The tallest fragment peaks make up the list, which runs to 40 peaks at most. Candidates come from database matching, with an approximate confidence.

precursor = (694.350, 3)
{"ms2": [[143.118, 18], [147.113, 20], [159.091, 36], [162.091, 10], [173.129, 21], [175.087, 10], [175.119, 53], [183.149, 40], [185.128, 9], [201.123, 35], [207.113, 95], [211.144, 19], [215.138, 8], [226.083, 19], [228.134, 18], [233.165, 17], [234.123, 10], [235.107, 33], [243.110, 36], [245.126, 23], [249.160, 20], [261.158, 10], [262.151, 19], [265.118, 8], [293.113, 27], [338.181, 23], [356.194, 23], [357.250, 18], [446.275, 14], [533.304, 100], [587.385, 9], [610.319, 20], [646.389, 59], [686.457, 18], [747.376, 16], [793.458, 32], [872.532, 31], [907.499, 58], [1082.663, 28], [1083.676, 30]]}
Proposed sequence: NQLYESYYLNFISAISR (99%)
Modified residues: none
Elemental formula: C96H141N23O29
Calculated mass: 2080.0266 Da
Bonds covered: 9 of 16
Protein match: Sec1 family domain-containing protein 1 (SCFD1, Q8WVM8)
Taxon: Homo sapiens
Measured neutral mass: 2080.028 Da
Ions assigned: int. IS-28 173.129 | y1 175.119 | int. AI 185.128 | int. IS 201.123 | b2-17 226.083 | int. LN 228.134 | int. FI-28 233.165 | b2 243.110 | y2-17 245.126 | int. FI 261.158 | y2 262.151 | int. YE-28 265.118 | int. YE 293.113 | b3-18 338.181 | b3 356.194 | y4 446.275 | y5 533.304 | y6 646.389 | y7 793.458 | y8 907.499

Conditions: Species sampled: Homo sapiens. Experimental condition: strain: RT-112; material: cultured cells; genotype: empty vector control; health: urothelial carcinoma; medium: DMEM GlutaMAX with 10% fetal calf serum. Protease used: trypsin. The instrument was Q Exactive, and the fragmentation method was HCD.